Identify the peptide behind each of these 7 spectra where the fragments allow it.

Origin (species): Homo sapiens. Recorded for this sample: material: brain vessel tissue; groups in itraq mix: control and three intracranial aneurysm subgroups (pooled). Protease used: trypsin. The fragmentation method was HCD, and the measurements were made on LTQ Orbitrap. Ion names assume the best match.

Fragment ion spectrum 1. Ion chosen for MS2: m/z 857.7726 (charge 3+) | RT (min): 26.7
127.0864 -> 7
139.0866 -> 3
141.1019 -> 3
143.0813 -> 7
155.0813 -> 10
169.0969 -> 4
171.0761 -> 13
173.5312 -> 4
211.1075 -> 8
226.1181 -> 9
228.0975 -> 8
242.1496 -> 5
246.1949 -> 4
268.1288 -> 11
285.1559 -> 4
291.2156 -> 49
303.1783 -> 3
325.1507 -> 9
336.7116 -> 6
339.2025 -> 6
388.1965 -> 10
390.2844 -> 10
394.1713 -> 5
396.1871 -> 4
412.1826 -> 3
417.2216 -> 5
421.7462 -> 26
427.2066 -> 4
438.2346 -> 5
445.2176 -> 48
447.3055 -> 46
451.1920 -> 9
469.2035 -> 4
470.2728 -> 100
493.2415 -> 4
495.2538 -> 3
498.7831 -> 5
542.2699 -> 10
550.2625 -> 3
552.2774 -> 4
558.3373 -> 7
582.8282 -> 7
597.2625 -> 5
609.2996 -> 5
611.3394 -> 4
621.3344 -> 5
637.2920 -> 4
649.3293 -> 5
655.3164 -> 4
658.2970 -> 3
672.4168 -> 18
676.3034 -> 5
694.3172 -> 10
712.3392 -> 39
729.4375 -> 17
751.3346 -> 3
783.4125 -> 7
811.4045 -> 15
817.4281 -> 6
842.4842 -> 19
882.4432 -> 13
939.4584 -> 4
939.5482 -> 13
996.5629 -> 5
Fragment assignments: y8++ 470.27, y1 291.22, b4 445.22, y3 447.31, b7 712.34, y7++ 421.75, y7 842.48, y5 672.42, y6 729.44, b8 811.40, b9 882.44, int P[Oxidation]G 171.08, int GPP[Oxidation] 268.13, b3 388.20, b5 542.27, y2 390.28, int GP 155.08, int GGPP[Oxidation] 325.15, int PQ 226.12, int PP[Oxidation] 211.11, int P[Oxidation]GG 228.10, y11++ 582.83, int GP-CO 127.09, int P[Oxidation]G-CO 143.08, y4-NH3 558.34, a8 783.41, y5++ 336.71, int PP[Oxidation]GVA 438.23, y9++ 498.78, y9 996.56, a4 417.22, int P[Oxidation]GPQ 396.19, int PP[Oxidation]GPQ 493.24, b6 655.32, int PA 169.10, int QGV 285.16, y12++ 611.34, b10 939.46, int P[Oxidation]GPQGV 552.28, b4-H2O 427.21, int PP[Oxidation]GGSG 469.20, int PP[Oxidation]GPQG 550.26, int PP[Oxidation]GGS 412.18, int PA-CO 141.10, int PP[Oxidation]GVAG 495.25, a2 303.18
Leading candidate: [iTRAQ4plex]-GEGGPP[Oxidation]GVAGPP[Oxidation]GGSGPAGPP[Oxidation]GPQGVK[iTRAQ4plex]
Conf.: moderate
Alternatives: [iTRAQ4plex]-GEGGPP[Oxidation]GVAGP[Oxidation]PGGSGPAGPP[Oxidation]GPQGVK[iTRAQ4plex] - very low
Precursor neutral mass: 2570.296 Da

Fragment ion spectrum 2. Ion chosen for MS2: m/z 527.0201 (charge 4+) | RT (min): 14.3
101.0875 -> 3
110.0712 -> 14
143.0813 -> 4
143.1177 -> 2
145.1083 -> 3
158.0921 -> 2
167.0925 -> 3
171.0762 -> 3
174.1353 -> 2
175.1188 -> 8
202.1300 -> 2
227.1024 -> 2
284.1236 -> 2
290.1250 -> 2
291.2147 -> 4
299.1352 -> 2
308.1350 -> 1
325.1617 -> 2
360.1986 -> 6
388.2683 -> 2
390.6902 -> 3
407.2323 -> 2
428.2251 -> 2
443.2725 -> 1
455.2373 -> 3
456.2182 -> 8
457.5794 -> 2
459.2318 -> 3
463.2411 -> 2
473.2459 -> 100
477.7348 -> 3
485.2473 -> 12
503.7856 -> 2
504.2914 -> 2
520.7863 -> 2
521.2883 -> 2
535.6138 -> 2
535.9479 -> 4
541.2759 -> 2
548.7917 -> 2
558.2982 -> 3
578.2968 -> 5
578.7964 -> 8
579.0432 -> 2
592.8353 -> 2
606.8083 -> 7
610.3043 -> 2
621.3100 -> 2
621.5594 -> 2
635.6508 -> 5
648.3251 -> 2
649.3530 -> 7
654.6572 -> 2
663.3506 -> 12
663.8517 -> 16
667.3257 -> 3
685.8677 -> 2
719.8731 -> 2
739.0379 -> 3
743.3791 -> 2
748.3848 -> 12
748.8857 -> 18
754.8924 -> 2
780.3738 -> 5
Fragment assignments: y4 473.25, b13++ 13C 748.89, b11++ 13C 663.85, imm. H 110.07, b13++ 748.38, b4 485.25, b11++ 663.35, y1 175.12, y4-NH3 456.22, b10++ 606.81, y3 360.20, y7 780.37, b9++ 578.30, int P[Oxidation]G-CO 143.08, int P[Oxidation]G 171.08, tag ion 145.11, y6 667.33, y4-H2O 455.24, y7++ 390.69, int P[Oxidation]GK[iTRAQ4plex]D 558.30, int P[Oxidation]P[Oxidation]G 284.12, b8++ 13C 521.29, int P[Oxidation]GQ 299.14, b12++ 719.87, y1-NH3 158.09, a1 174.14, int P[Oxidation]P[Oxidation] 227.10, b3 428.23, y5 610.30, b8++ 520.79, b1 202.13, int P[Oxidation]GK[iTRAQ4plex] 443.27, int P[Oxidation]GH 308.14
Leading candidate: [iTRAQ4plex]-GP[Oxidation]P[Oxidation]GP[Oxidation]P[Oxidation]GK[iTRAQ4plex]DGLP[Oxidation]GHP[Oxidation]GQR
Conf.: moderate
Precursor neutral mass: 2104.051 Da

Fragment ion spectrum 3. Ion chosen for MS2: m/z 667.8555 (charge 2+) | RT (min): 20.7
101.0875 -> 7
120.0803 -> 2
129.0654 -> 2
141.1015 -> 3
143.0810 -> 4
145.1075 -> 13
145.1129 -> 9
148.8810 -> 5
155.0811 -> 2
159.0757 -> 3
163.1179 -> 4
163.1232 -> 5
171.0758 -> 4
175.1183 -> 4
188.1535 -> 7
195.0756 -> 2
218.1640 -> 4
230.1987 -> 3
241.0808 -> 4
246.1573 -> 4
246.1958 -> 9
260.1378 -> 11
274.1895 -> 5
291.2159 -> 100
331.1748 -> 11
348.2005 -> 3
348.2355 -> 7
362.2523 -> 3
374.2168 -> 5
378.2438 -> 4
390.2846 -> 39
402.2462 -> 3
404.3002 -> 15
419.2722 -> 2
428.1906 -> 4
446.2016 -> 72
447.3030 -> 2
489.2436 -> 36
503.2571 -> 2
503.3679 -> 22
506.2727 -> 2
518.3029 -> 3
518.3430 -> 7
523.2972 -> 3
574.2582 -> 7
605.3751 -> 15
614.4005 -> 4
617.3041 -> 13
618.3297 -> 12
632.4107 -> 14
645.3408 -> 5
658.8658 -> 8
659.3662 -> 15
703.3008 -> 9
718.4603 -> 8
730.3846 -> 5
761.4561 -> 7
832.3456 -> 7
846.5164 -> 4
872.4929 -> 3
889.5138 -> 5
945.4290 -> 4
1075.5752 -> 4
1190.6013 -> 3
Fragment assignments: y1 291.22, b3 446.20, y2 390.28, y3 503.37, y4 632.41, b2 331.17, b1 260.14, b5 703.30, b6 832.35, b4 574.26, y5 761.46, y6 889.51, y1-NH3 274.19, b3-H2O 428.19, b7 945.43, y8 1075.58, y4-H2O 614.40, y6-NH3 872.49
Leading candidate: [iTRAQ4plex]-N[Deamidated]ADQEELVK[iTRAQ4plex]
Conf.: very high
Modified residues: an iTRAQ 4-plex tag on the N-terminus, deamidation on N1 and an iTRAQ 4-plex tag on K9
Chemical formula: C51[13C]6H95N13[15N]2O21
Calculated monoisotopic mass: 1333.6969 Da
Matched intensity: 54%
Organism: Homo sapiens
Precursor neutral mass: 1333.696 Da

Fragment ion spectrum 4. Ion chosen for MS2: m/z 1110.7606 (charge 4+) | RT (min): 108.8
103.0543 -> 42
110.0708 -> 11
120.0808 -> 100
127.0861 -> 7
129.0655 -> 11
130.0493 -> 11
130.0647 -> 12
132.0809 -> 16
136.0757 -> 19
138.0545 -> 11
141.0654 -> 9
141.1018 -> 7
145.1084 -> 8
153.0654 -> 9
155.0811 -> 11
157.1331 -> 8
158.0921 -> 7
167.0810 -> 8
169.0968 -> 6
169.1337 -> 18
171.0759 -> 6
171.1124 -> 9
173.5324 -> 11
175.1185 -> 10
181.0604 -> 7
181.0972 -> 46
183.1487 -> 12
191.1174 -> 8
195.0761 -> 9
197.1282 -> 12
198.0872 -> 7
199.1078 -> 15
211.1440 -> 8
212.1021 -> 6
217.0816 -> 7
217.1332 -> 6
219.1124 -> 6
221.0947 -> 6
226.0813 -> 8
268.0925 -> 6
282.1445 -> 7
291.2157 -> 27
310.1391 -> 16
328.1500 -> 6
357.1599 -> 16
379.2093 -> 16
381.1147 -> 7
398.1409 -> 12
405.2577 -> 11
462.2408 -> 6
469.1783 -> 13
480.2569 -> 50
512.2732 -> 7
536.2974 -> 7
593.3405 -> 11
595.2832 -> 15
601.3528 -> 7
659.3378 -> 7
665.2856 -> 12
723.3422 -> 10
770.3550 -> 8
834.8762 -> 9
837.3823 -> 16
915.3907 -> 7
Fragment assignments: imm. F 120.08, y4 480.26, imm. Y 136.08, int PTE-H2O 310.14, y3 379.21, y7 837.38, int C[Carbamidomethyl]PV 357.16, y5 595.28, b8++ 665.29, y6 723.34, y1 175.12, b11++ 834.88, b10++ 770.36, tag ion 145.11, int PTELAF 659.34, int PTELA 512.27, y1-NH3 158.09, int PTE 328.15
Leading candidate: [iTRAQ4plex]-DK[iTRAQ4plex]C[Carbamidomethyl]PC[Carbamidomethyl]C[Carbamidomethyl]YGPLEC[Carbamidomethyl]PVFPTELAFALDTSEGVNQDTFGR picked at isotope +1
Conf.: high
Modified residues: an iTRAQ 4-plex tag on the N-terminus, an iTRAQ 4-plex tag on K2, carbamidomethylation on C3, carbamidomethylation on C5, carbamidomethylation on C6 and carbamidomethylation on C12
Chemical formula: C187[13C]6H292N48[15N]2O62S4
Calculated monoisotopic mass: 4438.0258 Da
Matched intensity: 40%
Organism: Homo sapiens
Precursor neutral mass: 4439.013 Da (M+1 peak)

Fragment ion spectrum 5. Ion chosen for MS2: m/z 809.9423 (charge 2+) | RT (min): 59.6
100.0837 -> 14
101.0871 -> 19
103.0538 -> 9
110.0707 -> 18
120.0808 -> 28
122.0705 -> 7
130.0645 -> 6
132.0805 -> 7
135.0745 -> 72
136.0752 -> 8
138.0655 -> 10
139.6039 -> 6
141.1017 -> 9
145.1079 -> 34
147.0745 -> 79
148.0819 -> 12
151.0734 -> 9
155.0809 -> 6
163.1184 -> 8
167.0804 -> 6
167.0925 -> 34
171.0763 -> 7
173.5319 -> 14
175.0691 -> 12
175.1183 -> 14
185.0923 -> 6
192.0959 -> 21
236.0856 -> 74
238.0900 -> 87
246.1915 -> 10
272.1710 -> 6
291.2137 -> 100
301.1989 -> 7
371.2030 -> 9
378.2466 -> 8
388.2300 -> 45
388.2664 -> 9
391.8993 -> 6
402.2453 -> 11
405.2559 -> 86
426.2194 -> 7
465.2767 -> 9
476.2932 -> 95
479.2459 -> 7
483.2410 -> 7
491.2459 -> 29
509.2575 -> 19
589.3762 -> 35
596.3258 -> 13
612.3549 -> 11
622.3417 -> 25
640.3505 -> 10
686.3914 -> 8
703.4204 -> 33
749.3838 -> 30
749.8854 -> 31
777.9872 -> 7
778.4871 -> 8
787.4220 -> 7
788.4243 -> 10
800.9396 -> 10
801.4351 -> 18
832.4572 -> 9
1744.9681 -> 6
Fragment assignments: y1 291.21, y3 476.29, y2 405.26, y2-NH3 388.23, y4 589.38, tag ion 145.11, y5 703.42, int TIFE 491.25, imm. F 120.08, b4-H2O 622.34, b3-H2O 509.26, imm. H 110.07, parent-H2O++ 13C 801.44, a4 612.35, parent-H2O++ 800.94, b4 640.35, y6 832.46, y5-NH3 686.39, b5 787.42, b2 426.22
Leading candidate: [iTRAQ4plex]-H[Carbamidomethyl]STIFENLANK[iTRAQ4plex]
Conf.: moderate
Precursor neutral mass: 1617.870 Da

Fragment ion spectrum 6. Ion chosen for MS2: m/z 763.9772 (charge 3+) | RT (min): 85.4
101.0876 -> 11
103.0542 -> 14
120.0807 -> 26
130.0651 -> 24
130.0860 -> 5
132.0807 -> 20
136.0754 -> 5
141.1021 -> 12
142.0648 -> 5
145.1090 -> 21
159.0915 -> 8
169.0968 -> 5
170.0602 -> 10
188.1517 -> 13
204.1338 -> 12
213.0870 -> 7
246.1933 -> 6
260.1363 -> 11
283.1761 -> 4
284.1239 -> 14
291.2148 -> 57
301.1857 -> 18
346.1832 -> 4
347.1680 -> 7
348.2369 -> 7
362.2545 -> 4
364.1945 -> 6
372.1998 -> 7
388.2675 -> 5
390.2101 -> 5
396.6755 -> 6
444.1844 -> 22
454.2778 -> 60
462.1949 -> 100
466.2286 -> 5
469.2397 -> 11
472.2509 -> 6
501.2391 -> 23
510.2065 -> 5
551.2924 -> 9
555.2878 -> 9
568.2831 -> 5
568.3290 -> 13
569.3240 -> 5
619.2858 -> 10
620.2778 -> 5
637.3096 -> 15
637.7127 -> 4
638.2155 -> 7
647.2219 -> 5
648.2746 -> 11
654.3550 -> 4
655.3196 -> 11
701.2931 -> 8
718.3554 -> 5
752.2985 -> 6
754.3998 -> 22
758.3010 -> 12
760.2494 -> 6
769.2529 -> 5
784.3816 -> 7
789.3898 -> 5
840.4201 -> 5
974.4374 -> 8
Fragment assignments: b3 462.19, y2 454.28, y1 291.21, imm. F 120.08, y4 754.40, b3-H2O 444.18, tag ion 145.11, parent-NH3+++ 758.30, b1 260.14, b4 648.27, y3-NH3 551.29, imm. W 159.09, b2 347.17, imm. Y 136.08, a4 620.28, y6-NH3++ 510.21
Leading candidate: [iTRAQ4plex]-DSDWPFC[Carbamidomethyl]SDEDWNYK[iTRAQ4plex] with a potassium ion in place of a proton (+37.956 Da); the site is not settled
Conf.: high
Organism: Homo sapiens
Precursor neutral mass: 2288.910 Da

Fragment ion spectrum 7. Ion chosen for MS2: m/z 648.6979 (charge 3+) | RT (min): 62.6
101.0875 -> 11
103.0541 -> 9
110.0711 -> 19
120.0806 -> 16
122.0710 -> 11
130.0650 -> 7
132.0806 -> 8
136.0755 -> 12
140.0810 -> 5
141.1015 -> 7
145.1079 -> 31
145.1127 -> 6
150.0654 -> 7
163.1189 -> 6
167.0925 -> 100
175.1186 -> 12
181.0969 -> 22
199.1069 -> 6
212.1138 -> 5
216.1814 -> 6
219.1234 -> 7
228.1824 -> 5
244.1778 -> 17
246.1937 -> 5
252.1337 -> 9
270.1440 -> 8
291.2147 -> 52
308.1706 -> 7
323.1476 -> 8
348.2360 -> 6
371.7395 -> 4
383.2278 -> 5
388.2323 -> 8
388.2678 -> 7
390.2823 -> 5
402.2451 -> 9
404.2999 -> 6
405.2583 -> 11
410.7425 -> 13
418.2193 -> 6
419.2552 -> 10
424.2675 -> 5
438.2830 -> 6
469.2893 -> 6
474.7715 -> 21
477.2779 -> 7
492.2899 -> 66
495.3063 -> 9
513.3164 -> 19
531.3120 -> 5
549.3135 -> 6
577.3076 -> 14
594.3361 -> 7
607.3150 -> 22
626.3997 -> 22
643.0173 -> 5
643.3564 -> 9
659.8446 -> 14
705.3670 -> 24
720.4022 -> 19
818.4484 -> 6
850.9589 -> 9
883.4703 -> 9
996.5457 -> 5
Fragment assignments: y3 492.29, y1 291.21, tag ion 145.11, int PTAIH[Carbamidomethyl]Q 705.37, y4 607.32, b5 626.40, int PT-H2O 181.10, b7++ 474.77, imm. H 110.07, y5 720.40, b4 513.32, b1 244.18, int PTAIH[Carbamidomethyl] 577.31, y9++ 659.84, b6++ 410.74, imm. Y 136.08, y2 405.26, y13++ 850.96, parent-NH3+++ 13C 643.36, b4-H2O 495.31, int PTA-H2O 252.13, y6 883.47, int PTA 270.14, int H[Carbamidomethyl]Q 323.15, y2-NH3 388.23, int IH[Carbamidomethyl] 308.17, int IH[Carbamidomethyl]QL 549.31, a1 216.18, int PT 199.11, parent-NH3+++ 643.02, b8++ 531.31, y7 996.55, b3-H2O 424.27, int PTAI 383.23
Leading candidate: [iTRAQ4plex]-VPTAIH[Carbamidomethyl]QLYLDSNK[iTRAQ4plex]
Conf.: high
Modified residues: an iTRAQ 4-plex tag on the N-terminus, carbamidomethylation on H6 and an iTRAQ 4-plex tag on K14
Chemical formula: C82[13C]6H142N22[15N]2O25
Calculated monoisotopic mass: 1943.0720 Da
Matched intensity: 62%
Organism: Homo sapiens
Precursor neutral mass: 1943.072 Da